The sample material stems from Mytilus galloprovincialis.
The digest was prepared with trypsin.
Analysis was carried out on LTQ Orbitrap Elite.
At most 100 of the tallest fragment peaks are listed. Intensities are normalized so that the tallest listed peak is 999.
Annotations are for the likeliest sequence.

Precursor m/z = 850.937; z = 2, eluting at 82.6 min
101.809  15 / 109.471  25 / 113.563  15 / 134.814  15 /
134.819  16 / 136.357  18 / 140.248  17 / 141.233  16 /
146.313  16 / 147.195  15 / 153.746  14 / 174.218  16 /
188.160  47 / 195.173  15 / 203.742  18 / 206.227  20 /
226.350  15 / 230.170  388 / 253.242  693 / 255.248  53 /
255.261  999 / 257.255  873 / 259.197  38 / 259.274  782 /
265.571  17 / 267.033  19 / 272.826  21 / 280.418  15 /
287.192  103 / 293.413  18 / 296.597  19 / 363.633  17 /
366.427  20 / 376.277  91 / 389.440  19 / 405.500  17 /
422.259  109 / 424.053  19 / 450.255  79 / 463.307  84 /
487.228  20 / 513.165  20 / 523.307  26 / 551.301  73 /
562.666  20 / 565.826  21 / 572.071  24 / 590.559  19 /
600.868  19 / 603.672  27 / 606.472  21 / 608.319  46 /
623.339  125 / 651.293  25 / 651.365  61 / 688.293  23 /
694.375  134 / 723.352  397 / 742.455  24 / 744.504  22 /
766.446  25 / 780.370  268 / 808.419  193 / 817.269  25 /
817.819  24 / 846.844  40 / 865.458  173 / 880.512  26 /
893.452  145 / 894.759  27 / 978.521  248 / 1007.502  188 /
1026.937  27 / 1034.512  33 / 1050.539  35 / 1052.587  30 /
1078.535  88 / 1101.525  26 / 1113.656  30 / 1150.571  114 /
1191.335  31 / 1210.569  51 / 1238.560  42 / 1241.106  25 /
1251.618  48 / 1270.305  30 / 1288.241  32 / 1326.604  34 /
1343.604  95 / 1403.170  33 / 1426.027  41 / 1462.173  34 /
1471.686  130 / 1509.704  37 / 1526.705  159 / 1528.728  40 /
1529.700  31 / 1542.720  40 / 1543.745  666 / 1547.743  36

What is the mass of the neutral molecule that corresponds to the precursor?
A neutral mass of 1699.859 Da follows from (m/z − 1.00728) × 2.

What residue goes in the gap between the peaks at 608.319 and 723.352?
They sit 115.033 apart, and that matches aspartate (D) (residue mass 115.027).

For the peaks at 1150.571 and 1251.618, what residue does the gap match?
Difference 101.047, in line with threonine (T) (residue mass 101.048).

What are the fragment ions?
376.277 -> y_1 | 463.307 -> y_2 | 623.339 -> y_3 | 694.375 -> y_4 | 808.419 -> y_5 | 978.521 -> y_7 | 1150.571 -> y_9 | 1251.618 -> y_10 | 287.192 -> b_1 | 450.255 -> b_2 | 551.301 -> b_3 | 608.319 -> b_4 | 723.352 -> b_5 | 780.370 -> b_6 | 893.452 -> b_7 | 1007.502 -> b_8 | 1078.535 -> b_9 | 1238.560 -> b_10 | 259.197 -> a_1 | 422.259 -> a_2 | 523.307 -> a_3 | 865.458 -> a_7 | 1050.539 -> a_9 | 1210.569 -> a_10 | 230.170 -> whole tag

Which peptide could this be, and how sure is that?
[TMT6plex]-GYTGDGINAC[Carbamidomethyl]SK[TMT6plex] (99%)

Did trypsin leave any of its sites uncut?
There are none.

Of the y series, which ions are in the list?
y1, y2, y3, y4, y5, y7, y9 and y10.

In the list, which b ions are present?
b1, b2, b3, b4, b5, b6, b7, b8, b9 and b10.